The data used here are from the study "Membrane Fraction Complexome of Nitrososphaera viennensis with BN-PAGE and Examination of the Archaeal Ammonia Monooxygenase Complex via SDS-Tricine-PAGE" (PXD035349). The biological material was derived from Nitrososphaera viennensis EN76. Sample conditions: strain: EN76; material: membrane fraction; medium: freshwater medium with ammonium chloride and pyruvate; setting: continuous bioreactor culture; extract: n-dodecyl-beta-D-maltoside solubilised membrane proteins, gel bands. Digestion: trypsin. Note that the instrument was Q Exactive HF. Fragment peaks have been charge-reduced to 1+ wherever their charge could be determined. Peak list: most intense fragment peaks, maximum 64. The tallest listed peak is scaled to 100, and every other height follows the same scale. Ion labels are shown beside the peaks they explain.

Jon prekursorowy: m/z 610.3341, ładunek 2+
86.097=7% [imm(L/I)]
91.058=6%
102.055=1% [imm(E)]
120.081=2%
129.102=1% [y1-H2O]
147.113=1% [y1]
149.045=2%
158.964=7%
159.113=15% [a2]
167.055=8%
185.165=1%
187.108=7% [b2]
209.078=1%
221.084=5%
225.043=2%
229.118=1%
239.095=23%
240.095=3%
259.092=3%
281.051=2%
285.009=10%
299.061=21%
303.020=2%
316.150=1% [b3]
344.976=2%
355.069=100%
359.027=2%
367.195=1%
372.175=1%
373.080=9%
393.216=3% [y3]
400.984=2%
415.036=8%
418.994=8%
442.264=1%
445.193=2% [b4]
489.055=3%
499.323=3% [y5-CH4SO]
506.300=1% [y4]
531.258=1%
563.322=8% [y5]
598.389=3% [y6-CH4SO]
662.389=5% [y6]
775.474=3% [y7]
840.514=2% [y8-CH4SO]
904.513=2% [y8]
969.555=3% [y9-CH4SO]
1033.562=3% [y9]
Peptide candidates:
  SVEELVGLM[+15.9949]VK | 0.99
Backbone bonds with an ion: 8 of 10; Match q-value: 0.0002; Organism: Nitrososphaera viennensis; Order taken from the database: S1-V2, M9-V10